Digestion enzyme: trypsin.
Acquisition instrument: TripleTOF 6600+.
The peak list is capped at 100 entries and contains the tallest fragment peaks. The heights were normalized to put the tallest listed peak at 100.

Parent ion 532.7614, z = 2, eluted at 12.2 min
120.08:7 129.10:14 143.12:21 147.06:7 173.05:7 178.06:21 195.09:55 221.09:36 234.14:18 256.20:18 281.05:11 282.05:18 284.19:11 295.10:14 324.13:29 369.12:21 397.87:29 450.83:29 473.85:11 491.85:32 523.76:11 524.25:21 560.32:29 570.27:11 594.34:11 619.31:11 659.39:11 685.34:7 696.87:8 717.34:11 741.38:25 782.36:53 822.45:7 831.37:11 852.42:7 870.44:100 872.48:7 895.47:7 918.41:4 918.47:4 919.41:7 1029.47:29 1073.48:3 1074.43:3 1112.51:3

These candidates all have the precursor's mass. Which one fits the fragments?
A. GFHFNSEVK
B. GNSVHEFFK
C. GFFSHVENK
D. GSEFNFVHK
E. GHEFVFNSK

Best fit: E
A count of matched b and y ions gives 1 for A, 1 for B, 1 for C, 1 for D and 7 for E.

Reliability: 99%
Fragment assignments:
m/z 120.08: Imm-F
m/z 129.10: y(1)-H2O
m/z 195.09: b(2)
m/z 234.14: y(2)
m/z 324.13: b(3)
m/z 524.25: parent-NH3²⁺
m/z 570.27: b(5)
m/z 717.34: b(6)
m/z 852.42: y(7)-H2O
m/z 870.44: y(7)
m/z 918.41: b(8)